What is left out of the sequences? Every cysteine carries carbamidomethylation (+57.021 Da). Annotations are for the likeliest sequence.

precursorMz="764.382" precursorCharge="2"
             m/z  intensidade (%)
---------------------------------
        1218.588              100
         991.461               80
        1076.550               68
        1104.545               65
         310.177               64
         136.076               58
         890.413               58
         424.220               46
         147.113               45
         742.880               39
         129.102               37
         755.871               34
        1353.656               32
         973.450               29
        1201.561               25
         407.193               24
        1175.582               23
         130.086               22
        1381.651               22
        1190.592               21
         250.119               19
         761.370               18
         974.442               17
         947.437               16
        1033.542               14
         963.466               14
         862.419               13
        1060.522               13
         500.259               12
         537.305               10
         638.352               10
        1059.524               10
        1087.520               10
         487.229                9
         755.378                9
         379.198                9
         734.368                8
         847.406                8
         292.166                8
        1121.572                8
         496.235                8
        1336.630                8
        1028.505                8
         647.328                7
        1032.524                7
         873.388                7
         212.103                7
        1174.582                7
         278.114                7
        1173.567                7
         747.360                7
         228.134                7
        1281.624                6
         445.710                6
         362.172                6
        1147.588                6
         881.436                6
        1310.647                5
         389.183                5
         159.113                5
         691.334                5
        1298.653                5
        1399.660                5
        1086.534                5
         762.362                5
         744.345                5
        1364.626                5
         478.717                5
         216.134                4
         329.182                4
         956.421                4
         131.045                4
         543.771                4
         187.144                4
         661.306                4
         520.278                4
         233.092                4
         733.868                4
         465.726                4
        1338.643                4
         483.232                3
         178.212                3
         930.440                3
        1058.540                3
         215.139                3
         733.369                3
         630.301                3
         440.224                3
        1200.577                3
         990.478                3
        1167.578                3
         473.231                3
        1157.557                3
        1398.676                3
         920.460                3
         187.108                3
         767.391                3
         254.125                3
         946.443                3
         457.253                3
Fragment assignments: y1-H2O = 129.102; y1-NH3 = 130.086; imm(Y) = 136.076; y1 = 147.113; int TI-CO = 187.144; int TI = 215.139; int IN = 228.134; int NY-CO = 250.119; int NY = 278.114; y2-H2O = 292.166; y2 = 310.177; int TIN = 329.182; y3-NH3 = 407.193; y3 = 424.220; b7 2+ = 445.710; b4-NH3 = 483.232; b8-H2O 2+ = 487.229; b8 2+ = 496.235; b4 = 500.259; y4-NH3 = 520.278; y4 = 537.305; b9-H2O 2+ = 543.771; b5-NH3 = 630.301; y5 = 638.352; b5 = 647.328; b11 2+ = 691.334; a6 = 733.369; b6-NH3 = 744.345; parent-H2O 2+ = 755.378; parent-NH3 2+ = 755.871; b6 = 761.370; b6 iso1 = 762.362; y6 = 767.391; a7 = 862.419; b7-NH3 = 873.388; y7 = 881.436; b7 = 890.413; a8 = 963.466; b8-H2O = 973.450; b8-NH3 = 974.442; b8 = 991.461; y8 = 1028.505; a9 = 1076.550; b9-H2O = 1086.534; b9-NH3 = 1087.520; b9 = 1104.545; y9-NH3 = 1167.578; a10 = 1190.592; b10-H2O = 1200.577; b10-NH3 = 1201.561; b10 = 1218.588; y10-H2O = 1281.624; a11 = 1353.656; b11-NH3 = 1364.626; b11 = 1381.651; y11 = 1398.676; y11 iso1 = 1399.660
Putative IDs:
* (ac)-SVN(deam)RFNETINYK, highly likely, 90%
Explained intensity: 79%
Backbone bonds with an ion: 9 of 11

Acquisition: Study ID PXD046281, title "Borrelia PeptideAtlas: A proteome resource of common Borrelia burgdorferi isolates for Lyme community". The sample was sourced from Borreliella burgdorferi. Sample conditions: run type: fraction series; strain: B31-5A4; extract: total proteome, high pH reversed-phase fractionation; fraction: fraction 3.